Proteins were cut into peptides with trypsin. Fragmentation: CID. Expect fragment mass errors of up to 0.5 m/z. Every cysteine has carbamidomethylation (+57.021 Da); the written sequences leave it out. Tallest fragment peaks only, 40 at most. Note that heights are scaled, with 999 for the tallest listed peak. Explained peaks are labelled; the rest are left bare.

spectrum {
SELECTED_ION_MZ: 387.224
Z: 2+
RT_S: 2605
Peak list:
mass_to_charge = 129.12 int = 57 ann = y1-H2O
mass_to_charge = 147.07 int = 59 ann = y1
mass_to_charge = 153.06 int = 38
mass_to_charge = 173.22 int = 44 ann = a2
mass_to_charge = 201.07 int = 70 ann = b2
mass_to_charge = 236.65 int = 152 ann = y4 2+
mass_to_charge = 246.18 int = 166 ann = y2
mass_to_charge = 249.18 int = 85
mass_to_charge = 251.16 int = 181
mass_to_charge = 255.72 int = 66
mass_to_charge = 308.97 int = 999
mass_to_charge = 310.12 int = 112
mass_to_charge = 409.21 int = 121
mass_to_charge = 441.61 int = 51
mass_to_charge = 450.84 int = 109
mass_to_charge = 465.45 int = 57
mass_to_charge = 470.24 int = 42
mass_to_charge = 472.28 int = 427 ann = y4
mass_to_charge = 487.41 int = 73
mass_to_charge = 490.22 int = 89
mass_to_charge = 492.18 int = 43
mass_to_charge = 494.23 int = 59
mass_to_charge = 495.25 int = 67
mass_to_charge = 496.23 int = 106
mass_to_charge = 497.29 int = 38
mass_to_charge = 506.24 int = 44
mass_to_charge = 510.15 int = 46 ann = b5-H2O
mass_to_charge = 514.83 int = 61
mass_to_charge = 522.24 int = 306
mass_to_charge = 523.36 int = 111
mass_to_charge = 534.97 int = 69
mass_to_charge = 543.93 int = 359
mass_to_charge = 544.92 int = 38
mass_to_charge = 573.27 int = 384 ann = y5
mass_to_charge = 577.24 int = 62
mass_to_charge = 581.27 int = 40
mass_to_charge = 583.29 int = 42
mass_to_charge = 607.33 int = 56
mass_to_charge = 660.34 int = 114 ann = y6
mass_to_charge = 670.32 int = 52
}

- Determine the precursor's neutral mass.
  Subtract 1.00728 from the m/z and multiply the result by 2: 772.433 Da.

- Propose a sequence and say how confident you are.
  LSTPEVK
Confidence: 98%
Lower-ranked matches: none close

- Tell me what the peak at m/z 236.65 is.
  m/z 236.65 corresponds to y4 2+, i.e. the last 4 residues (PEVK), charge 2+.

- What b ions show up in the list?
  b2.

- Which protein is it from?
  Translation initiation factor IF-2 (infB, Q8F7K1, Leptospira interrogans), residues 684 to 690 (shared; other genes: 1).

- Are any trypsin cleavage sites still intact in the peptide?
  There are none.